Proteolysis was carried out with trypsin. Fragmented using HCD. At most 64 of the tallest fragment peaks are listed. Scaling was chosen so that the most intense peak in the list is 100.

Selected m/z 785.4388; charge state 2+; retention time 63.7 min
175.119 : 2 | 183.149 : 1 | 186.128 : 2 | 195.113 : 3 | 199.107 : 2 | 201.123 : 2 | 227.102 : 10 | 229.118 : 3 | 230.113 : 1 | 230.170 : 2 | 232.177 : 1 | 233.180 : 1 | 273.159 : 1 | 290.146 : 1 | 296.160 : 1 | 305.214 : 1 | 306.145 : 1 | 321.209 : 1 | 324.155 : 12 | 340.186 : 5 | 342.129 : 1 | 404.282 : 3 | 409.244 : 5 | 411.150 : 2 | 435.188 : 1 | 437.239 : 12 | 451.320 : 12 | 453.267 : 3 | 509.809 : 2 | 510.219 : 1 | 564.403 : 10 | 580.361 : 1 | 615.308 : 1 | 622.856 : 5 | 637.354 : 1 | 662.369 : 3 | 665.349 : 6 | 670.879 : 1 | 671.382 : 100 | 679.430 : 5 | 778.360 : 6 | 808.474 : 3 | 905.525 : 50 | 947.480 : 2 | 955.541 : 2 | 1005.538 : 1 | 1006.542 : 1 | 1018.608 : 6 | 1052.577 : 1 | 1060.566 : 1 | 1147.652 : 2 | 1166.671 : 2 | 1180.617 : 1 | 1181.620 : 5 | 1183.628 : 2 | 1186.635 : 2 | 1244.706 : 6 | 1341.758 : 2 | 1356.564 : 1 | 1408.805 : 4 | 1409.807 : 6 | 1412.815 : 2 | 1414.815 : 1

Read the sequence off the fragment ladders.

Precursor (2+) at m/z 785.4388: neutral mass 1568.863 Da.

y ions: C-terminus first, starting mass water plus a proton (19.018):
y1 451.320: +432.302 = K(+304.21)
y2 564.403: +113.083 = L/I
y3 679.430: +115.027 = D
y4 808.474: +129.044 = E
y5 905.525: +97.051 = P
y6 1018.608: +113.083 = L/I
y7 1147.652: +129.044 = E
y8 1244.706: +97.054 = P
y9 1341.758: +97.052 = P
Whole peptide (MH+) minus the last y ion: 228.11 = a gap that may be D + L/I, or E + V, or M + P (this step gives no order)

b ions: N-terminus first, starting mass one proton (1.007):
b2 229.118: +228.111 = a gap that may be D + L/I, or E + V, or M + P (this step gives no order)
b 665.349: +436.231 = residues left unassigned

Result: <gap 228.111>PPELPEDLK[TMTpro], incomplete where a mass is shown. L stands for leucine or isoleucine, which have the same mass.

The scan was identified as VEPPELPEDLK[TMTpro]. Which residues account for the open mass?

228.111 = VE (calculated 228.111)
Its calculated mass is 1568.862 Da, and the precursor gives 1568.863.

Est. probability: 0.99
Explained peaks:
| m/z | ion |
|---|---|
| 671.382 | y9 2+ |
| 905.525 | y5 |
| 324.155 | int. EPP |
| 437.239 | int. PPEL |
| 451.320 | y1 |
| 564.403 | y2 |
| 227.102 | int. EP |
| 1244.706 | y8 |
| 665.349 | b6 |
| 1018.608 | y6 |
| 679.430 | y3 |
| 340.186 | int. PEL |
| 622.856 | y8 2+ |
| 453.267 | y5 2+ |
| 229.118 | b2 |
| 195.113 | int. PP |
| 808.474 | y4 |
| 199.107 | int. EP-CO |
| 201.123 | a2 |
| 1147.652 | y7 |
| 1341.758 | y9 |
| 509.809 | y6 2+ |
| 305.214 | whole tag |
| 637.354 | a6 |
| 342.129 | int. PED |
| 306.145 | int. EPP-H2O |